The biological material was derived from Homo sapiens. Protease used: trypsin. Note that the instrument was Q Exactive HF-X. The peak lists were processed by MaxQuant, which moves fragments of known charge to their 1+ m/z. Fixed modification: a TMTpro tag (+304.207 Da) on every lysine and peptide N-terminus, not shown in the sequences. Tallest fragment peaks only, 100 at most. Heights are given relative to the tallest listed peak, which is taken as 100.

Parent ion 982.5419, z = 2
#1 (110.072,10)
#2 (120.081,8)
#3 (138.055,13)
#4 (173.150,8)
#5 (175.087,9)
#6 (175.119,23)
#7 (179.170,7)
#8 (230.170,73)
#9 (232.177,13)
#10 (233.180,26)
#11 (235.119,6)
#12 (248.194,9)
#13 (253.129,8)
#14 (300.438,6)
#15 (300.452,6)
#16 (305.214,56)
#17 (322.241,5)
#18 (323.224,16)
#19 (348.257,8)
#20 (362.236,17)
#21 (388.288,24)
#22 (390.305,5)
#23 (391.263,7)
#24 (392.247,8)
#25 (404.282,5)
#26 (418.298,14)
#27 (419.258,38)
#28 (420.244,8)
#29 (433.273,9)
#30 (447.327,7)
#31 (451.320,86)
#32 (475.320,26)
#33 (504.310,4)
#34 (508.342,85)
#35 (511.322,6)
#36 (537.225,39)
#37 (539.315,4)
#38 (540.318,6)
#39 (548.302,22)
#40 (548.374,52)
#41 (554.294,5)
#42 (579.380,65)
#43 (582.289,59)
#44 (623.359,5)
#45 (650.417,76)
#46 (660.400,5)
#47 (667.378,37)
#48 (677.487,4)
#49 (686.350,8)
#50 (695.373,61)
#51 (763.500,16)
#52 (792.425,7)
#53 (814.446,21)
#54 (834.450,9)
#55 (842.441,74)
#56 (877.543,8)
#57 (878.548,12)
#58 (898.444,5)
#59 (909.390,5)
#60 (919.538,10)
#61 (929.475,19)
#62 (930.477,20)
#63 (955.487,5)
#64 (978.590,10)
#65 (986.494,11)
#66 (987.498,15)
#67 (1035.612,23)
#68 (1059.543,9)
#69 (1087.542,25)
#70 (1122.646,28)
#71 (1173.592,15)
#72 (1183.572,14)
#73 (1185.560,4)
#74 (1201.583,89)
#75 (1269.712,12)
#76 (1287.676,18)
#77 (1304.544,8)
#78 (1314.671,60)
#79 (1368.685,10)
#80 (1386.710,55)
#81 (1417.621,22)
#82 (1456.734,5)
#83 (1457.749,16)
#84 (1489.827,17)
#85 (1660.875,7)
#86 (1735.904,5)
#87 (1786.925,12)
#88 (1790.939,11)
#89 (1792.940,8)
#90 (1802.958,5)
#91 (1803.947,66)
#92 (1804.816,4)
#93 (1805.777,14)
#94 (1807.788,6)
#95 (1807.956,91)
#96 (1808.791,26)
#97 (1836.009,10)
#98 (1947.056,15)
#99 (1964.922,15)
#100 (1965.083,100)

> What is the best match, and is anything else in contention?
NM(+31.99)LFSGTNIAAGK
Confidence: 0.90
Competing matches: n/a

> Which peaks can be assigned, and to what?
- Imm-F, 120.081
- cleaved tag, 305.214
- a1, 391.263
- b1, 419.258
- y1, 451.320
- y2, 508.342
- a2, 554.294
- y3, 579.380
- b2, 582.289
- y4, 650.417
- a3, 667.378
- b3, 695.373
- y5, 763.500
- a4, 814.446
- b4, 842.441
- y6, 877.543
- b5, 929.475
- b5 M+1, 930.477
- y7, 978.590
- b6, 986.494
- y8, 1035.612
- a7, 1059.543
- b7, 1087.542
- y9, 1122.646
- a8, 1173.592
- b8-18, 1183.572
- b8, 1201.583
- y10, 1269.712
- b9, 1314.671
- b10-17, 1368.685
- b11, 1456.734